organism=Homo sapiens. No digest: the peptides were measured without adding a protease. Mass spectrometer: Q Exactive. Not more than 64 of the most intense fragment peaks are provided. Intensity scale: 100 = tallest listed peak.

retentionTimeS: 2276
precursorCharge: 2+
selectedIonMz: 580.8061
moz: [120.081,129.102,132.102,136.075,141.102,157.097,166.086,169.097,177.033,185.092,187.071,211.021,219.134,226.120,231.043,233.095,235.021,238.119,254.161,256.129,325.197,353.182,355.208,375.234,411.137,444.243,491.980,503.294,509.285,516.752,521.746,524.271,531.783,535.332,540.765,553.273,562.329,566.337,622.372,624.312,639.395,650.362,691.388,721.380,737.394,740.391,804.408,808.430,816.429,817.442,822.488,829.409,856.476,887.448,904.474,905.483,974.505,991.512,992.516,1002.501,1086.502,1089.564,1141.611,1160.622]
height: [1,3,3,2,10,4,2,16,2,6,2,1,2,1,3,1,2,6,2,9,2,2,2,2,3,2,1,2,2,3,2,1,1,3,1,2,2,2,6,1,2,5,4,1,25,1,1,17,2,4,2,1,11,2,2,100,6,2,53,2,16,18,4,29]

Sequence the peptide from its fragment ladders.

The precursor's neutral mass is 1159.598 Da, given m/z 580.8061 and charge 2+.

y ladder (C-terminus first), start = water + proton (19.018):
y1 132.102: +113.084 = L/I
y2 219.134: +87.032 = S
y3 375.234: +156.100 = R
y4 503.294: +128.060 = Q
y5 650.362: +147.068 = F
y6 737.394: +87.032 = S
y7 808.430: +71.036 = A
y8 905.483: +97.053 = P
y9 992.516: +87.033 = S
y10 1089.564: +97.048 = P
Delta (MH+ - last y): 71.04 = A

Beginning at a proton (1.007), read the b ions from the N-terminus:
b2 169.097: +168.090 = possibly A + P
b3 256.129: +87.032 = S
b4 353.182: +97.053 = P

So the match is APSPASFQRSL, and its mass works out to 1159.599 Da. Caveat: nothing in these steps tells L from I.

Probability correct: 0.99
Marked peaks: y1 132.10, y2 219.13, y3 375.23, y4 503.29, y5 650.36, y6 737.39, y7 808.43, y8 905.48, y9 992.52, y10 1089.56, b2 169.10, b3 256.13, b4 353.18, y8-H2O++ 444.24, y9-H2O 974.51, b3-H2O 238.12, a2 141.10, internal-PS-CO 157.10, internal-PS 185.09, F immonium 120.08